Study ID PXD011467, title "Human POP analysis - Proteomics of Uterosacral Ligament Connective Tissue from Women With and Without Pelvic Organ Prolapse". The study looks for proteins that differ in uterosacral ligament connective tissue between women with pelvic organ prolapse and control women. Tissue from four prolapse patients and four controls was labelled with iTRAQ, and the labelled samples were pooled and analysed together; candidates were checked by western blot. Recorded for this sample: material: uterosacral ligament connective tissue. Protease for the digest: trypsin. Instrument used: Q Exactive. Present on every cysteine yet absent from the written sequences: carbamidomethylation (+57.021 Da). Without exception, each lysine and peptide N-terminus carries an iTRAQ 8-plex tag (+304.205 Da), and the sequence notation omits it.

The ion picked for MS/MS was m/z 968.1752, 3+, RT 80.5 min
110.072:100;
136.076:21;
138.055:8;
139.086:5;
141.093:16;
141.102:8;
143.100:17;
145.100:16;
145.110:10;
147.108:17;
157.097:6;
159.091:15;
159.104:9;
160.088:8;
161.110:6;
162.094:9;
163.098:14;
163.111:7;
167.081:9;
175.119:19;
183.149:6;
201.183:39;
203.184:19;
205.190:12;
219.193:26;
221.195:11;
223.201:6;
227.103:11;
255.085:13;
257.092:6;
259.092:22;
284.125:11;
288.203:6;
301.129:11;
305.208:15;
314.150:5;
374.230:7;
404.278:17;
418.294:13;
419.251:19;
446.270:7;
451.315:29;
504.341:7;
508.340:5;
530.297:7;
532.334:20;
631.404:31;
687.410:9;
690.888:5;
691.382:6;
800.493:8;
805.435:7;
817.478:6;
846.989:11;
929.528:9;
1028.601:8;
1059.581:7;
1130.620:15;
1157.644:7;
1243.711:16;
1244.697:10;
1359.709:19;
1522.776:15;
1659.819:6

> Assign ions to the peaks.
175.12,y1
446.27,y4
687.41,y6
800.49,y7
929.53,y8
1028.60,y9
1157.64,y10
1359.71,y12
1522.78,y13
1659.82,y14
419.25,b1
532.33,b2
631.40,b3
817.48,b4
1059.58,b7
1130.62,b8
1243.71,b9
690.89,b10²⁺
504.34,a2
301.13,internal WN
110.07,Imm-H
136.08,Imm-Y
159.09,Imm-W
305.21,intact tag

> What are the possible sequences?
NLVWNAGALHYSDEVEIIQGLTR (confidence 99%)

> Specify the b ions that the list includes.
b1, b2, b3, b4, b7, b8, b9 and b10.

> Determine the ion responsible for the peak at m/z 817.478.
m/z 817.478: b4, the first 4 residues (NLVW), charge 1+.

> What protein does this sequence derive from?
Collagen alpha-1(VI) chain (COL6A1, P12109), residues 83 to 105.

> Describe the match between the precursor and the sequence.
Taking 968.1837 as the calculated m/z, the error equals -8.7 ppm.